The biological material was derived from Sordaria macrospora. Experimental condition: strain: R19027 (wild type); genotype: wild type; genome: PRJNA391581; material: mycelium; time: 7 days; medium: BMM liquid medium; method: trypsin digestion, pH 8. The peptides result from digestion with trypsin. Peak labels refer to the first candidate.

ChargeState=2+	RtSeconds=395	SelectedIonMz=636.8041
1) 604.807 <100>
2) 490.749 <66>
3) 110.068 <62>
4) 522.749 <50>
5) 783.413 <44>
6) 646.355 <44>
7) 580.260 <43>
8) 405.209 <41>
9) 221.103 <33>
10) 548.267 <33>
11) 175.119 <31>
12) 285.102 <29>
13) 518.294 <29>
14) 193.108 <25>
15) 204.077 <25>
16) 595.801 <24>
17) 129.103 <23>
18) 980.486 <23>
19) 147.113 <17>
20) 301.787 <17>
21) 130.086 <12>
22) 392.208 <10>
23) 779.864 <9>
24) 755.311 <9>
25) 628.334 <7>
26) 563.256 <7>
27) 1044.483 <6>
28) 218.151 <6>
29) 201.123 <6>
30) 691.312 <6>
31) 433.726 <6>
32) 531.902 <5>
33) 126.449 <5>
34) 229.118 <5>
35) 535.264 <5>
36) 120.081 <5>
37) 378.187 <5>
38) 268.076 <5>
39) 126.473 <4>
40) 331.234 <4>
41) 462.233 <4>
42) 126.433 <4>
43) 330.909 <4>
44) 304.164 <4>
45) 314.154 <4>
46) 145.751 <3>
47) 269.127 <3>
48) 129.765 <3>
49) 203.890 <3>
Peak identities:
175.119 y1 +R
304.164 y2 +E
405.209 y3 +T
518.294 y4 +I
646.355 y5 +Q
783.413 y6 +H
392.208 y6^2
1044.483 y9 +GGM[Oxidation]
522.749 y9^2
580.260 y10^2 +D
229.118 b2 +LD
755.311 b7
628.334 y5-H2O
980.486 y9-CH4SO
490.749 y9-CH4SO^2
563.256 b6-CH4SO
691.312 b7-CH4SO
201.123 a2
604.807 prec-CH4SO^2
285.102 internal-M[Oxidation]H
110.068 imm(H)
Possible sequences:
* LDGGM[Oxidation]HQITER (prob. 0.99)
Modifications: oxidation on M5
Molecular formula: C51H85N17O19S
Precursor mass error: +0.6 ppm
Share of listed intensity explained: 68%
Backbone bonds with an ion: 8 of 10
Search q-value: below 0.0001
From protein: Amine oxidase domain-containing protein (SMACR_03182, A0A8S9A187)
Position in protein: 295-305
Measured neutral mass: 1271.594 Da
Residues the ladder does not order: G3-M5